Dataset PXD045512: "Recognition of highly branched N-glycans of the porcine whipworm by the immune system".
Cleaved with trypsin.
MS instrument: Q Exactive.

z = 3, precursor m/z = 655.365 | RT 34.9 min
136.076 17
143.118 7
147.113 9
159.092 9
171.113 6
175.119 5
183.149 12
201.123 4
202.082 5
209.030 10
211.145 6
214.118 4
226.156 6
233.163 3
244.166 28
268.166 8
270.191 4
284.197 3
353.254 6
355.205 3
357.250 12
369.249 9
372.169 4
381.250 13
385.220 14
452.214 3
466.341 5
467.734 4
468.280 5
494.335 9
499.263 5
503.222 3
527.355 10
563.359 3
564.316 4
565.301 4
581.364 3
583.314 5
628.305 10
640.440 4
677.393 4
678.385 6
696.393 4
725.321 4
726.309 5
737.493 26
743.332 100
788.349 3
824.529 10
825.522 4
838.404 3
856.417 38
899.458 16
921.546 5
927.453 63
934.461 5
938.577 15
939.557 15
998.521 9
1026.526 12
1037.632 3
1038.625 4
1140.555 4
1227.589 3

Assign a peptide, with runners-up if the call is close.
RLDNEDIAVNSPIGLLPK
Match probability: 99%

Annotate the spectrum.
147.113 [y1]; 244.166 [y2]; 357.250 [y3]; 527.355 [y5]; 640.440 [y6]; 737.493 [y7]; 369.249 [y7++]; 824.529 [y8]; 938.577 [y9]; 1037.632 [y10]; 270.191 [b2]; 385.220 [b3]; 499.263 [b4]; 628.305 [b5]; 743.332 [b6]; 372.169 [b6++]; 856.417 [b7]; 927.453 [b8]; 1026.526 [b9]; 1140.555 [b10]; 1227.589 [b11]; 226.156 [y2-H2O]; 921.546 [y9-NH3]; 725.321 [b6-H2O]; 726.309 [b6-NH3]; 838.404 [b7-H2O]; 899.458 [a8]; 998.521 [a9]; 143.118 [int AV-CO]; 171.113 [int AV]; 183.149 [int PI-CO]; 202.082 [int NS]; 211.145 [int PI]; 214.118 [int VN]; 268.166 [int PIG]; 284.197 [int IAV]; 381.250 [int PIGL]; 494.335 [int PIGLL]

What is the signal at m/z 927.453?
What appears at m/z 927.453 is b8, namely the first 8 residues (RLDNEDIA), charge 1+.

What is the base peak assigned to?
m/z 743.332 is due to b6, that is, the first 6 residues (RLDNED), charge 1+.

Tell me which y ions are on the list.
y1, y2, y3, y5, y6, y7, y8, y9 and y10.

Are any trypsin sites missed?
1, after R1.